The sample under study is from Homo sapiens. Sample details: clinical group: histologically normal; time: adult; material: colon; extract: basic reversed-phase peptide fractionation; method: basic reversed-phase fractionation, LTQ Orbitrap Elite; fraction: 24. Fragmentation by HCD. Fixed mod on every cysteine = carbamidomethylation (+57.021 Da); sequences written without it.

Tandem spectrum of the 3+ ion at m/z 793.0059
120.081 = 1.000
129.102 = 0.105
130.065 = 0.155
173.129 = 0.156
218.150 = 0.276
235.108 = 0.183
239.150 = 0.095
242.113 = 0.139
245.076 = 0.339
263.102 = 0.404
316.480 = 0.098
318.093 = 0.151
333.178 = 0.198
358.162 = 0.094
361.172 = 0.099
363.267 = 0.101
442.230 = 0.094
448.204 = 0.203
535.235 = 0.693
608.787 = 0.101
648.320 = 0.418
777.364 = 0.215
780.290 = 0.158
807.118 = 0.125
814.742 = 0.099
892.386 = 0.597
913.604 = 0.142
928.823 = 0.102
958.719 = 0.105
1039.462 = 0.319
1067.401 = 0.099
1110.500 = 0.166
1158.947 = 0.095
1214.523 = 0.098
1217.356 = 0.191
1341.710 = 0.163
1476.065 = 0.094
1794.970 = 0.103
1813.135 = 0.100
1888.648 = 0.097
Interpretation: VTSATWDFDDEAFDEISDDAK (confidence 0.90)
Monoisotopic mass: 2375.9917 Da; Mass error: +1.7 ppm; Intensity explained: 70%; Backbone bonds with an ion: 9 of 20; From protein: Myosin light chain kinase, smooth muscle (MYLK, Q15746); Residues: 1673-1693; Precursor neutral mass: 2375.996 Da
Matched peaks: 120.081 F immonium | 129.102 y1-H2O | 173.129 a2 | 218.150 y2 | 235.108 int. DF-CO | 245.076 int. DE | 263.102 int. DF | 318.093 int. SDD | 333.178 y3 | 358.162 int. DEI | 361.172 int. TSAT | 442.230 b5-H2O | 448.204 y4 | 535.235 y5 | 648.320 y6 | 777.364 y7 | 892.386 y8 | 1039.462 y9 | 1110.500 y10